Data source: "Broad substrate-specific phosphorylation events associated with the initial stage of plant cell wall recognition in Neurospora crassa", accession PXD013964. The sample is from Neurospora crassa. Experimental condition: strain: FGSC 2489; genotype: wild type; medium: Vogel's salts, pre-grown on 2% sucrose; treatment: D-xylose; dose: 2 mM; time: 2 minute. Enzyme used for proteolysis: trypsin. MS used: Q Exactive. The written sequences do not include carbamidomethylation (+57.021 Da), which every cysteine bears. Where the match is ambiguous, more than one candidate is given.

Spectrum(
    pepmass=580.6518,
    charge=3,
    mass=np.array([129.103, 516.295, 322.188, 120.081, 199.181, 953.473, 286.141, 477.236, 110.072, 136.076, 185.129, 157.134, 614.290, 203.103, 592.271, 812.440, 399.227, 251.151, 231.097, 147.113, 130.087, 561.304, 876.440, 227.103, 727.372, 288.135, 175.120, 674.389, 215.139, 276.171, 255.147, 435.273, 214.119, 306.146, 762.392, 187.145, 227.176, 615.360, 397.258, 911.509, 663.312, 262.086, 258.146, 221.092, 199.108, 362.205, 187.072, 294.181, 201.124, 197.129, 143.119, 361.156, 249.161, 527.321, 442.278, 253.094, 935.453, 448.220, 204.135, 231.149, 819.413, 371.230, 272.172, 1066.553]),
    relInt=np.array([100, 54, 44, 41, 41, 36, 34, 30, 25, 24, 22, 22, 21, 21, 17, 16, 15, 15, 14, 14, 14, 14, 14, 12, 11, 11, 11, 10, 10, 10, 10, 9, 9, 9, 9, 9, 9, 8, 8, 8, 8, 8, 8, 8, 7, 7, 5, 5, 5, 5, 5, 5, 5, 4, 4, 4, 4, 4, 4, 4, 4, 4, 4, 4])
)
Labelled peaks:
- 147.113: y1
- 204.135: y2
- 362.205: y4
- 477.236: y5
- 614.290: y6
- 727.372: y7
- 953.473: y9
- 1066.553: y10
- 276.171: b2
- 448.220: b4
- 561.304: b5
- 674.389: b6
- 129.103: y1-H2O
- 130.087: y1-NH3
- 935.453: y9-H2O
- 286.141: internal-GDI
- 399.227: internal-GDII
- 592.271: internal-PELHD
- 663.312: internal-PELHDA
- 110.072: imm H
- 120.081: imm F
Assignment: FKGDIIIPELHDASGK, probability 99%
PTMs: none | Elemental formula: C79H126N20O24 | Mass error: +4.7 ppm | Share of listed intensity explained: 45% | Neutral mass: 1738.934 Da | Order taken from the database: F1-K2, G3-D4, P8-E9, A13-S14